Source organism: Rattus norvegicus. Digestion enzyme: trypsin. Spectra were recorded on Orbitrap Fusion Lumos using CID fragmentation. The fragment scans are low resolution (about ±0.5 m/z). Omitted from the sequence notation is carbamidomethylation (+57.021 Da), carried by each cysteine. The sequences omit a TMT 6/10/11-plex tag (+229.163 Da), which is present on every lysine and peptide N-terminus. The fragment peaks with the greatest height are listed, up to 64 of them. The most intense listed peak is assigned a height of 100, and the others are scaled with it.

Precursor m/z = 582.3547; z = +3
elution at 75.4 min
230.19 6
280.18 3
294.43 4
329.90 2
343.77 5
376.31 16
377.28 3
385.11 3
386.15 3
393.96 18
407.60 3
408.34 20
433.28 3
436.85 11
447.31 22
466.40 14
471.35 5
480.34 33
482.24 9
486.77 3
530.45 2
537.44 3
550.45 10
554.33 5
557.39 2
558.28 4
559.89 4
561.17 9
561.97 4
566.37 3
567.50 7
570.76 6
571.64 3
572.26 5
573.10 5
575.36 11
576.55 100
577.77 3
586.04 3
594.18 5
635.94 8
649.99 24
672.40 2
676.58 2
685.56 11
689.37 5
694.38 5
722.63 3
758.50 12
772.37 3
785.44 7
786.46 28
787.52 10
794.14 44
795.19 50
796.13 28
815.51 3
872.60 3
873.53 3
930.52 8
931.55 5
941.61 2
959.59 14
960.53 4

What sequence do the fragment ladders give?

Neutral precursor mass: 1744.042 Da, from m/z 582.3547 at charge 3+.

From a start of water plus a proton (19.018), the y ions read from the C-terminal end:
y1 376.31: +357.29 = K(+229.16)
y2 447.31: +71.00 = A
y3 575.36: +128.05 = Q
y4 689.37: +114.01 = N
y5 786.46: +97.09 = P
y6 873.53: +87.07 = S
y7 930.52: +56.99 = G
What is left from the last y ion to MH+: 814.53 = a gap of unknown composition

Reading from the N-terminal end, the b series starts at a proton (1.007):
b? 815.51: +814.50 = a gap of unknown composition
b? 872.60: +57.09 = G
b? 959.59: +86.99 = S

Together the steps give [814.50 Da]GSPNQAK, with each open stretch written as its mass.

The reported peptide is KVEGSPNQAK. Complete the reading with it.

Gap 814.50 -> [TMT6plex]-K[TMT6plex]VE (814.532)
Peptide mass: 1744.045 Da (calculated).

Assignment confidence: 0.99
Ions assigned:
prec-H2O 3+ 576.55
b5 2+ 480.34
y5 786.46
b8 2+ 649.99
y2 447.31
b3 2+ 408.34
y5 2+ 393.96
y1 376.31
b5 959.59
b9 2+ 685.56
y3 575.36
b4 2+ 436.85
y7 930.52
y7 M+1 931.55
b2 2+ 343.77
y4 689.37
b5 M+1 960.53
b3 815.51
y6 873.53
b7 2+ 586.04
y1 M+1 377.28
b4 872.60
y8 2+ 530.45
b5-H2O 941.61
y3-H2O 557.39
y4-NH3 672.40